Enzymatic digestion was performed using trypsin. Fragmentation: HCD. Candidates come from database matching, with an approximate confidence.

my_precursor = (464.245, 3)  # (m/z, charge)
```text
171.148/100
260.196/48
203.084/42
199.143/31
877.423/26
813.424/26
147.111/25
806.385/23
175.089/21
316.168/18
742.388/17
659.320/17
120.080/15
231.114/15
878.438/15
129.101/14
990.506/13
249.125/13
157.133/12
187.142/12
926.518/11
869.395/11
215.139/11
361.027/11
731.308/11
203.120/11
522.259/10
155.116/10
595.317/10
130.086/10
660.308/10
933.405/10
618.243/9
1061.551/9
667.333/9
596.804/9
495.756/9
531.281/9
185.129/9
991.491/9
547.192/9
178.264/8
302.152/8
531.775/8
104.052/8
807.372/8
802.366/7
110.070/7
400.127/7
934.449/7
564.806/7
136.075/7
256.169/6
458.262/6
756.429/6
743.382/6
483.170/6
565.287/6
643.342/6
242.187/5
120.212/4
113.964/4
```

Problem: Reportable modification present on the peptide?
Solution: Yes, the following: oxidation on M9.

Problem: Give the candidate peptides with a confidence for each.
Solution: VVMALAFHM(ox)DIK (99%)

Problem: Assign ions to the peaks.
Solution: 171.148 a2; 260.196 y2; 203.084 internal-MA; 199.143 b2; 877.423 y7; 813.424 y7-CH4SO; 147.111 y1; 806.385 y6; 175.089 internal-MA-CO; 316.168 internal-MAL; 742.388 y6-CH4SO; 659.320 y5; 120.080 immonium F; 231.114 internal-VM; 129.101 y1-H2O; 990.506 y8; 157.133 internal-AL-CO; 203.120 internal-VM-CO; 522.259 y4; 595.317 y5-CH4SO; 130.086 y1-NH3; 1061.551 y9; 596.804 y10++; 495.756 y8++; 531.281 y9++; 185.129 internal-AL; 547.192 internal-FHM(ox)D; 302.152 internal-VMA; 104.052 immonium M; 110.070 immonium H; 400.127 internal-HM(ox)D; 458.262 y4-CH4SO; 242.187 y2-H2O

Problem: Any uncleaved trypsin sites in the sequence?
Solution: Count: 0.